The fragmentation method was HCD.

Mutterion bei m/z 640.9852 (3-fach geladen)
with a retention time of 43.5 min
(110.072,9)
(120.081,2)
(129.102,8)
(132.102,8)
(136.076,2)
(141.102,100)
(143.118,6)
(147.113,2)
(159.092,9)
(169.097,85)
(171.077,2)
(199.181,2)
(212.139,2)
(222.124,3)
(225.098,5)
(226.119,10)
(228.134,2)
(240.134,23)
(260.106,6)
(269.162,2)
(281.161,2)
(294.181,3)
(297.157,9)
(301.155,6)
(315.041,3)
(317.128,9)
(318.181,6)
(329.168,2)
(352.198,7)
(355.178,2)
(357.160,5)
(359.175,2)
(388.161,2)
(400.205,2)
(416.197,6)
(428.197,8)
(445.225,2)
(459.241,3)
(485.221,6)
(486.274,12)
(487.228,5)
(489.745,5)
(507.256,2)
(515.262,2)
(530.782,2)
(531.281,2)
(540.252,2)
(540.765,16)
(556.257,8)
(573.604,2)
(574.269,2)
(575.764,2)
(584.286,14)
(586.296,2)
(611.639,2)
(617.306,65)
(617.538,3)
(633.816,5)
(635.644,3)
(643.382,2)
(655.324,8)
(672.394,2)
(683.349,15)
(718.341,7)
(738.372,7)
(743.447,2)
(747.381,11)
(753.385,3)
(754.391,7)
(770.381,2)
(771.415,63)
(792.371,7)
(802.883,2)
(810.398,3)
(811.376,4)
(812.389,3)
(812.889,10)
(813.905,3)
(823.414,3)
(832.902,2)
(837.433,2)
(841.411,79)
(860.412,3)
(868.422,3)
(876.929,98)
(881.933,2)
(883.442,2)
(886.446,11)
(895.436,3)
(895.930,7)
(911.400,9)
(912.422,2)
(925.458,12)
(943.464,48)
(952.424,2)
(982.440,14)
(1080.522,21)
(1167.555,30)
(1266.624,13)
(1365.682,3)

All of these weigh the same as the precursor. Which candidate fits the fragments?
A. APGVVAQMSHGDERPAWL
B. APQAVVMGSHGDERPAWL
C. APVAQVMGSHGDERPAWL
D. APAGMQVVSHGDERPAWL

D fits best. Matches (b and y ions) = 20 for A, 21 for B, 19 for C and 27 for D.

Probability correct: 99%
Peak assignments: 110.072 -> immonium H, 132.102 -> y(1), 141.102 -> a(2), 159.092 -> immonium W, 169.097 -> b(2), 212.139 -> a(3), 222.124 -> b(3)-H2O, 225.098 -> internal-SH, 226.119 -> internal-PAG, 228.134 -> internal-QV, 240.134 -> b(3), 260.106 -> internal-MQ, 269.162 -> a(4), 297.157 -> b(4), 317.128 -> internal-GMQ, 318.181 -> y(2), 355.178 -> internal-PAW, 357.160 -> internal-PAGM, 359.175 -> internal-MQV, 400.205 -> a(5), 416.197 -> internal-GMQV, 428.197 -> b(5), 485.221 -> internal-PAGMQ, 486.274 -> y(4), 489.745 -> b(10)++, 540.765 -> y(9)++, 556.257 -> b(6), 575.764 -> b(12)++, 584.286 -> y(10)++, 617.306 -> y(17)+++, 633.816 -> y(11)++, 655.324 -> b(7), 683.349 -> y(12)++, 718.341 -> b(14)++, 738.372 -> y(13)-H2O++, 747.381 -> y(13)++, 754.391 -> b(8), 771.415 -> y(6), 823.414 -> b(9)-H2O, 832.902 -> y(15)-NH3++, 876.929 -> y(16)++, 886.446 -> y(7), 925.458 -> y(17)++, 943.464 -> y(8), 1080.522 -> y(9), 1167.555 -> y(10), 1266.624 -> y(11), 1365.682 -> y(12)